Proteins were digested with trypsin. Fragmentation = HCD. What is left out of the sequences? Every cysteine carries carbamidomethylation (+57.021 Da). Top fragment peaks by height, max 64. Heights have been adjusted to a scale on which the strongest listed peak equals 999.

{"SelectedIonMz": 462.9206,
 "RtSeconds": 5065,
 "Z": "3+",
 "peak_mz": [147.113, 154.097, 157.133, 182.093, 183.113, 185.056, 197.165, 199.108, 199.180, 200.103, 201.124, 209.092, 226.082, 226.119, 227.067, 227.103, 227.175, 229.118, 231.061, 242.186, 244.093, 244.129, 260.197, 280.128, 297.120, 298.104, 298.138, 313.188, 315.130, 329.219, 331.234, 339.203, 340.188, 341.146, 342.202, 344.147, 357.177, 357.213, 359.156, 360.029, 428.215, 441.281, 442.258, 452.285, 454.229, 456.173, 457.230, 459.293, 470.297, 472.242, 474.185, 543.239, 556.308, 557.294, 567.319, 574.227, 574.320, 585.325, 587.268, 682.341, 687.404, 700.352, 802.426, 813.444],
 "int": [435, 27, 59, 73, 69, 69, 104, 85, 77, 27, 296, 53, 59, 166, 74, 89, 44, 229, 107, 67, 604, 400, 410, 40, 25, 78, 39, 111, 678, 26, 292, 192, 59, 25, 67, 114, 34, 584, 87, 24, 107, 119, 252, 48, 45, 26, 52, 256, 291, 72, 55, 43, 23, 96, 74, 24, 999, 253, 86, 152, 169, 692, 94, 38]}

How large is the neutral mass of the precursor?
1385.740 Da, where the mass equals 3 times (m/z − 1.00728).

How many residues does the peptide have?
Residue count: 12.

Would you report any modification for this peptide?
Negative.

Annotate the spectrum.
147.11	y1 +K
260.20	y2 +L
331.23	y3 +A
459.29	y4 +Q
574.32	y5 +D
687.40	y6 +L
802.43	y7 +D
244.13	b2 +KD
357.21	b3 +L
470.30	b4 +L
585.33	b5 +D
700.35	b6 +D
242.19	y2-H2O
441.28	y4-H2O
556.31	y5-H2O
557.29	y5-NH3
226.12	b2-H2O
227.10	b2-NH3
339.20	b3-H2O
340.19	b3-NH3
452.29	b4-H2O
567.32	b5-H2O
682.34	b6-H2O
329.22	a3
199.18	internal LL-CO
200.10	internal QA
201.12	internal DL-CO
227.18	internal LL
229.12	internal DL
231.06	internal DD
244.09	internal DQ
313.19	internal QAL
315.13	internal DQA
342.20	internal DLL
344.15	internal LDD
357.18	internal LDQ
428.22	internal LDQA
457.23	internal DLLD

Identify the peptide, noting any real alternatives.
KDLLDDLDQALK, high